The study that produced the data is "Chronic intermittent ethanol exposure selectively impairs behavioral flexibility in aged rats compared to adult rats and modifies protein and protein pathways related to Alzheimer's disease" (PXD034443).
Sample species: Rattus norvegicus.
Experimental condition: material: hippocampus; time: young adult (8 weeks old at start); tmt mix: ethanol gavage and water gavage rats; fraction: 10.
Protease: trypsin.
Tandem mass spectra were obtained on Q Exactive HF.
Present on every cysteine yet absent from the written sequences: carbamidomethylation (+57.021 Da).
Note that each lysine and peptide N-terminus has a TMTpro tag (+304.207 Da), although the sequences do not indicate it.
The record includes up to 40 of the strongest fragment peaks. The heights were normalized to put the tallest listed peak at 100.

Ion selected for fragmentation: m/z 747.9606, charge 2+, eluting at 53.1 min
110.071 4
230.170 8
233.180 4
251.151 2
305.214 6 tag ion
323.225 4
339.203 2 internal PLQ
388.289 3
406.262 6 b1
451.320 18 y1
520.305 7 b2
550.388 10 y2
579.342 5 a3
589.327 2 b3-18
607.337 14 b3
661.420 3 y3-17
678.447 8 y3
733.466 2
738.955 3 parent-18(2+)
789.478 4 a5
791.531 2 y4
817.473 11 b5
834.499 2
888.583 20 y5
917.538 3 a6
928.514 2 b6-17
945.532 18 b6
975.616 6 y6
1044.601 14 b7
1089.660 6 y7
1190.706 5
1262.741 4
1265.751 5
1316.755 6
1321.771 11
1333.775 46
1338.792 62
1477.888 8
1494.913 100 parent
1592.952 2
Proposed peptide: TNSPLQVK
Est. probability: 99%
Modified residues: only the fixed ones
Molecular formula: C54[13C]14H117N13[15N]4O19
Calculated mass: 1493.9063 Da
Cleavages seen: 7 of 7
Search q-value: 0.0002
Protein's organism: Rattus norvegicus
Stretches of unproven order: none